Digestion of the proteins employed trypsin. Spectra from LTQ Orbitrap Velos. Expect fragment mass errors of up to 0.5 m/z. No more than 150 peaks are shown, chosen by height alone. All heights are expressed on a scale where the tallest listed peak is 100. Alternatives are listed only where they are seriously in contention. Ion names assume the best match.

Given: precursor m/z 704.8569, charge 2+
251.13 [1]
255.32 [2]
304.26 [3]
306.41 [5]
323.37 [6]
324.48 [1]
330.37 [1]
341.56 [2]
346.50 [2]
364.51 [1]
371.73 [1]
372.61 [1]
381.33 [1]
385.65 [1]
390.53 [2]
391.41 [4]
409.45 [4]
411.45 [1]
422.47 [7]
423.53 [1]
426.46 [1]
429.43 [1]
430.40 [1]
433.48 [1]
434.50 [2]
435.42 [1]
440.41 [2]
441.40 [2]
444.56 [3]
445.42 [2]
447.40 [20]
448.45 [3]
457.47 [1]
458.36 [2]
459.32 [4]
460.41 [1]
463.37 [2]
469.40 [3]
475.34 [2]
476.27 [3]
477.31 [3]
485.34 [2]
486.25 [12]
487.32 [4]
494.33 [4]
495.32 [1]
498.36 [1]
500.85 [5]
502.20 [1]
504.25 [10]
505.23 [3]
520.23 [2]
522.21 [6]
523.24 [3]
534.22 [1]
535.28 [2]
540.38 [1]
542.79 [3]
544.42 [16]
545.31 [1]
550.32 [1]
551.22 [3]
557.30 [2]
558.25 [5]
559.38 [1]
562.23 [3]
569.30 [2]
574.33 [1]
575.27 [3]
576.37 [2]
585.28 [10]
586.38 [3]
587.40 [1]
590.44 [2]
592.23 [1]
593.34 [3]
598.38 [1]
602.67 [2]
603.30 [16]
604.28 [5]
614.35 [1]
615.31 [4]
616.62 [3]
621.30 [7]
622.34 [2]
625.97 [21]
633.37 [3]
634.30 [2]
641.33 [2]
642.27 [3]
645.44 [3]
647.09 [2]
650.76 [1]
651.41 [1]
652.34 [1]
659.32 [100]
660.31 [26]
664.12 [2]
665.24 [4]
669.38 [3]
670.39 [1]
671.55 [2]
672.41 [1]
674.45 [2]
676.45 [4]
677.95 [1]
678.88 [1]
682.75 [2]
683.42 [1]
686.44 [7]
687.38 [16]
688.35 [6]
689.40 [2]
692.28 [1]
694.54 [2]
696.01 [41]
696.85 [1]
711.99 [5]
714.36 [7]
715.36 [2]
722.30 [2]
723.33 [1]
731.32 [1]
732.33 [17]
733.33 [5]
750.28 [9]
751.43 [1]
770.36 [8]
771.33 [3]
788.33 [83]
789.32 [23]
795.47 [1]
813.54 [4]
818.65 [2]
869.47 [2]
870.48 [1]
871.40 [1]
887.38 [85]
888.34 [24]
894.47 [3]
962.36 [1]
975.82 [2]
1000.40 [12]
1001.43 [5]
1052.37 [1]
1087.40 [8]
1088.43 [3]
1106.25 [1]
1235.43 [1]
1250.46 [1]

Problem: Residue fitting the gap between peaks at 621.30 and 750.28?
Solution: Here the gap is 128.98, a match for glutamate (E) with its residue mass of 129.04.

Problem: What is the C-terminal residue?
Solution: R = arginine.

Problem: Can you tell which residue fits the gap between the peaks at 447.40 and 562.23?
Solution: That is a gap of 114.83, so it matches aspartate (D) (residue mass 115.03).

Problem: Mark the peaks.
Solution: 447.40: y4, 562.23: y5, 659.32: y6, 788.33: y7, 887.38: y8, 1000.40: y9, 544.42: y10(2+), 625.97: y11(2+), 522.21: b5, 621.30: b6, 750.28: b7, 642.27: y6-17, 770.36: y7-18, 504.25: b5-18, 603.30: b6-18, 732.33: b7-18, 722.30: a7, 696.01: parent-18(2+), 448.45: y4 iso1, 505.23: b5-18 iso1, 523.24: b5 iso1, 604.28: b6-18 iso1, 622.34: b6 iso1, 660.31: y6 iso1, 733.33: b7-18 iso1, 751.43: b7 iso1, 789.32: y7 iso1, 888.34: y8 iso1

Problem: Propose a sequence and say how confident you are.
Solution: GTYSLVEPDGSKR
Certainty: firm